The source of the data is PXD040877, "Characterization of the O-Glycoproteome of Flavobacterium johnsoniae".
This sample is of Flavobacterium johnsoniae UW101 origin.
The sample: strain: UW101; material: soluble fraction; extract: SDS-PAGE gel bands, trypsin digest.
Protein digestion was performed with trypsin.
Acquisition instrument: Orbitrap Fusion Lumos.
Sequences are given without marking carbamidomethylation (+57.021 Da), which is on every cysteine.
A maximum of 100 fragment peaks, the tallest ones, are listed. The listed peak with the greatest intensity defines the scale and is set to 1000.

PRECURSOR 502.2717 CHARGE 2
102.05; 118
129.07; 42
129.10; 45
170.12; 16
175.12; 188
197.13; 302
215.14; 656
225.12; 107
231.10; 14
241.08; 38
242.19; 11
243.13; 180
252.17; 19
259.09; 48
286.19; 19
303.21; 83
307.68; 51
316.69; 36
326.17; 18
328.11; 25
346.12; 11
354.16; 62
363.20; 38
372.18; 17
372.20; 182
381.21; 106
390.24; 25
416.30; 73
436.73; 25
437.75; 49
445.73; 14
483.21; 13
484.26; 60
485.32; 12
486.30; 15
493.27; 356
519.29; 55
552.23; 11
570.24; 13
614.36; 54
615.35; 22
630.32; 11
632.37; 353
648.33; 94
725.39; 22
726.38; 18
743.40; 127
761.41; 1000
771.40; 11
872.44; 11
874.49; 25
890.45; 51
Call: EIEESLKR (confidence 99%)
Modifications: none; Formula: C42H74N12O16; Calculated monoisotopic mass: 1002.5346 Da; Share of listed intensity explained: 82%; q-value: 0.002; Protein match: Aldo/keto reductase (Fjoh_4616, A5FAZ9); Observed mass: 1002.529 Da
Annotated peaks:
175.12 → y1
303.21 → y2
416.30 → y3
252.17 → y4++
632.37 → y5
316.69 → y5++
761.41 → y6
381.21 → y6++
874.49 → y7
437.75 → y7++
243.13 → b2
372.18 → b3
286.19 → y2-NH3
485.32 → y4-H2O
486.30 → y4-NH3
614.36 → y5-H2O
307.68 → y5-H2O++
743.40 → y6-H2O
372.20 → y6-H2O++
225.12 → b2-H2O
354.16 → b3-H2O
483.21 → b4-H2O
570.24 → b5-H2O
102.05 → a1
215.14 → a2
493.27 → prec-H2O++
231.10 → int(EE-CO)
241.08 → int(EE-H2O)
242.19 → int(LK)
259.09 → int(EE)
328.11 → int(EES-H2O)
346.12 → int(EES)